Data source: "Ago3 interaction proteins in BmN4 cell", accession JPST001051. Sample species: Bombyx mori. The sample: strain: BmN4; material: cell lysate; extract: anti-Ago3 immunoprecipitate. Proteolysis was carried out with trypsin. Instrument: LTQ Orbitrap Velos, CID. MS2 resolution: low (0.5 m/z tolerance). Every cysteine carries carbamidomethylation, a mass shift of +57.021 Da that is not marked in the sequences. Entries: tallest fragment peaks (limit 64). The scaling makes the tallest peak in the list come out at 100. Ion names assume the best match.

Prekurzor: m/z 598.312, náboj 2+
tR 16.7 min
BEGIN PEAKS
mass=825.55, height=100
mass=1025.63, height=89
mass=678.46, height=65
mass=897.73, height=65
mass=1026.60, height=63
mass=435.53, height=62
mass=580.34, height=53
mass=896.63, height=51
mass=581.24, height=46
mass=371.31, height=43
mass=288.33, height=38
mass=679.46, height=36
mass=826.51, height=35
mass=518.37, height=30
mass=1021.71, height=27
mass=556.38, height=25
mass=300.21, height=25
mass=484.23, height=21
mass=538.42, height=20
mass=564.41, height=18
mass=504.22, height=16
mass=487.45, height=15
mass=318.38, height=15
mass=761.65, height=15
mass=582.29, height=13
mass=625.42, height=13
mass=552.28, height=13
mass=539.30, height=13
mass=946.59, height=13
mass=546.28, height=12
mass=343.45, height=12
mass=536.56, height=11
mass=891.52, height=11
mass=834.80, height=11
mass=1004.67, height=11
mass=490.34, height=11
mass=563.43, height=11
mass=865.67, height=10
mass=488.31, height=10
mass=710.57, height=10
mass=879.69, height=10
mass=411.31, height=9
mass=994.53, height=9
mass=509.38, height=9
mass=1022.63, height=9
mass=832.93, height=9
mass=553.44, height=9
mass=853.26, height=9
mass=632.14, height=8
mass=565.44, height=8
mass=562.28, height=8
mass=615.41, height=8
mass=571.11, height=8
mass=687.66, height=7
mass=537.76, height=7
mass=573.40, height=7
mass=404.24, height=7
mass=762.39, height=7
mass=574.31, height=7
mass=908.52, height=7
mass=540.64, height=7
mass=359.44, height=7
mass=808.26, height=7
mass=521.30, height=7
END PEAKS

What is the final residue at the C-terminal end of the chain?
Arginine, written R.

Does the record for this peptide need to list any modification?
No, nothing to report.

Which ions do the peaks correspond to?
y2 at 288.33, b3 at 300.21, b4 at 371.31, y3 at 435.53, a5 at 490.34, b5 at 518.37, y4 at 564.41, y4 M+1 at 565.44, b6-NH3 at 615.41, y5 at 678.46, y5 M+1 at 679.46, y6 at 825.55, y6 M+1 at 826.51, b8-NH3 at 891.52, y7 at 896.63, b8 at 908.52, b9-NH3 at 1004.67, b9 at 1021.71, b9 M+1 at 1022.63, y8 at 1025.63, y8 M+1 at 1026.60

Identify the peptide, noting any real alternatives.
  AVEAFNEFIR, 99%

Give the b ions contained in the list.
b3, b4, b5, b8 and b9.

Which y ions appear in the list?
y2, y3, y4, y5, y6, y7 and y8.

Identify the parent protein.
Uncharacterized protein (692544, A0A8R2C7N2), residues 448 to 457.

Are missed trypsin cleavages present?
No site was missed.